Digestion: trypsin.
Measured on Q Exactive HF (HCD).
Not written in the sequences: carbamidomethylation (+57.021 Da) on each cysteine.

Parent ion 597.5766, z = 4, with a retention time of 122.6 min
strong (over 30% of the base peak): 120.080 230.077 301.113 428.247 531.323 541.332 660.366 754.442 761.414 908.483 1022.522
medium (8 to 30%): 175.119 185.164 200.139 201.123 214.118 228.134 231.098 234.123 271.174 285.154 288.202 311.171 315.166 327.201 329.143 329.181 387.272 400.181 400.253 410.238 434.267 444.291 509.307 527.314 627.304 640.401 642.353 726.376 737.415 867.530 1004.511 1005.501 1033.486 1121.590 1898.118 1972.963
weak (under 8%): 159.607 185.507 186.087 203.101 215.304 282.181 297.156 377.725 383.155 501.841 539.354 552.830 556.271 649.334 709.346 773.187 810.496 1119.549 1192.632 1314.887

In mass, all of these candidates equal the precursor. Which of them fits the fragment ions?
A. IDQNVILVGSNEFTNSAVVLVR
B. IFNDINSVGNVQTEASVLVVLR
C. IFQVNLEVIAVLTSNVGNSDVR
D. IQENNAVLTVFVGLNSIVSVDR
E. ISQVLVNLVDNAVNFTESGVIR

The peptide is ISQVLVNLVDNAVNFTESGVIR (E). How many b and y ions match? 2 for A, 3 for B, 1 for C, 1 for D and 18 for E.

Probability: 99%
Assignments: 120.080 -> immonium F, 175.119 -> y1+, 186.087 -> int. NA, 200.139 -> int. QV-CO, 201.123 -> b2+, 203.101 -> int. TE-CO, 214.118 -> int. VN, 228.134 -> int. QV, 230.077 -> int. DN, 231.098 -> int. TE, 271.174 -> y2-NH3+, 285.154 -> int. NAV, 288.202 -> y2+, 297.156 -> int. SQV-H2O, 301.113 -> int. DNA, 311.171 -> b3-H2O+, 315.166 -> int. SQV, 327.201 -> int. LVN, 329.143 -> int. VDN, 329.181 -> b3+, 387.272 -> y3+, 400.181 -> int. VDNA, 400.253 -> a4+, 410.238 -> b4-H2O+, 428.247 -> b4+, 444.291 -> y4+, 531.323 -> y5+, 541.332 -> b5+, 640.401 -> b6+, 642.353 -> y6-H2O+, 660.366 -> y6+, 737.415 -> b7-NH3+, 754.442 -> b7+, 761.414 -> y7+, 867.530 -> b8+, 908.483 -> y8+, 1004.511 -> y9-H2O+, 1005.501 -> y9-NH3+, 1022.522 -> y9+, 1121.590 -> y10+, 1192.632 -> y11+